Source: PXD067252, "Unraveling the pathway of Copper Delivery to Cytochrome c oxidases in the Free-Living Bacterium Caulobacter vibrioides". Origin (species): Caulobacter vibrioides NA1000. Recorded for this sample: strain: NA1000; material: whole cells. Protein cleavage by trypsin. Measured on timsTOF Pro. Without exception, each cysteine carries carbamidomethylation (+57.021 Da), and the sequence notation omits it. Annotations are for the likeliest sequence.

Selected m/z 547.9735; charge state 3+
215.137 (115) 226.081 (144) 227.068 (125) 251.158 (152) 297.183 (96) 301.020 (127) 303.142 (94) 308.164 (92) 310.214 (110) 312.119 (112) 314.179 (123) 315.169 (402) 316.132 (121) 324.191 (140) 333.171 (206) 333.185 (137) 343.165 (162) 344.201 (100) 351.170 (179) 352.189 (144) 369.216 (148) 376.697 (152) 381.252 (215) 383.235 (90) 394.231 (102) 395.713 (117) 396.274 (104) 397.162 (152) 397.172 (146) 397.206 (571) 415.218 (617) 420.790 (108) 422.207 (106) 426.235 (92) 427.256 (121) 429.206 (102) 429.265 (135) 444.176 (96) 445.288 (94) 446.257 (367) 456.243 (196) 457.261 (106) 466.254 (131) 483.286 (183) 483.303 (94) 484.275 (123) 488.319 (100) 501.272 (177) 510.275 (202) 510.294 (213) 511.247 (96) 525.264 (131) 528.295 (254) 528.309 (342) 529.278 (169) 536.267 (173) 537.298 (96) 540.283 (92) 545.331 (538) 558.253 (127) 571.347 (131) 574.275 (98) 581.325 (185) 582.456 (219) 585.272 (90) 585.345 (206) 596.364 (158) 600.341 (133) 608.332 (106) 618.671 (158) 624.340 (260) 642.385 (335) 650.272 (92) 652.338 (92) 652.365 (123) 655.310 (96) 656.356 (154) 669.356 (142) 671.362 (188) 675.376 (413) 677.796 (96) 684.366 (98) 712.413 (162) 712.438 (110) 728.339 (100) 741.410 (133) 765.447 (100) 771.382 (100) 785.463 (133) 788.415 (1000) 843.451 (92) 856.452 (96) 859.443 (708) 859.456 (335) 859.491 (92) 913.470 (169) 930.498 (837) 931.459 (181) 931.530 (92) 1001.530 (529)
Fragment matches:
788.415  y7
930.498  y9
415.218  b4
397.206  b4-H2O
545.331  y5
1001.530  y10
315.169  y3-H2O
446.257  y4
528.309  b5
859.456  y8
510.294  b5-H2O
333.171  y3
456.243  internal NEVI
501.272  y10++
913.470  y9-NH3
712.413  b7
656.356  y6-H2O
765.447  b8-H2O
771.382  y7-NH3
Putative peptide: IAETIIAAANEVIEGK
Reliability: 0.99
Chemical formula: C72H124N18O25
Explained intensity: 38%
Backbone bonds with an ion: 9 of 15